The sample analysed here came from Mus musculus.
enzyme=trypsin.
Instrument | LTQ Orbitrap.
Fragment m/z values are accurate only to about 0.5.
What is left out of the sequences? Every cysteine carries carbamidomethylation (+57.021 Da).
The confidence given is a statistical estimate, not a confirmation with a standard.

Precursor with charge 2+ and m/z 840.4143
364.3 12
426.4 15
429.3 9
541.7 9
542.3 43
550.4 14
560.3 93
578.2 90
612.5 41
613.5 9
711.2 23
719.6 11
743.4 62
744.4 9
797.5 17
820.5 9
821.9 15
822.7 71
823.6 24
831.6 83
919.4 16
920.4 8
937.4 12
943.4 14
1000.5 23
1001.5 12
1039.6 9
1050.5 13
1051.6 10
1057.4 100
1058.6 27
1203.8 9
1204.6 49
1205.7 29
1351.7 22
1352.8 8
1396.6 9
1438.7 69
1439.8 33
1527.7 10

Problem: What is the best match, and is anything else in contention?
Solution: LQSFFGGTVMGEAAMK[Label:13C(6)], 99%

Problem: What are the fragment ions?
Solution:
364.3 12 unknown
426.4 15 y4
429.3 9 unknown
541.7 9 unknown
542.3 43 unknown
550.4 14 unknown
560.3 93 unknown
578.2 90 unknown
612.5 41 y6
613.5 9 y6+i
711.2 23 unknown
719.6 11 unknown
743.4 62 y7
744.4 9 y7+i
797.5 17 unknown
820.5 9 b8-H2O
821.9 15 unknown
822.7 71 unknown
823.6 24 unknown
831.6 83 prec-H2O(2+)
919.4 16 b9-H2O
920.4 8 b9-H2O+i
937.4 12 b9
943.4 14 y9
1000.5 23 y10
1001.5 12 y10+i
1039.6 9 y11-H2O
1050.5 13 b10-H2O
1051.6 10 unknown
1057.4 100 y11
1058.6 27 y11+i
1203.8 9 unknown
1204.6 49 y12
1205.7 29 y12+i
1351.7 22 y13
1352.8 8 y13+i
1396.6 9 b14
1438.7 69 y14
1439.8 33 y14+i
1527.7 10 b15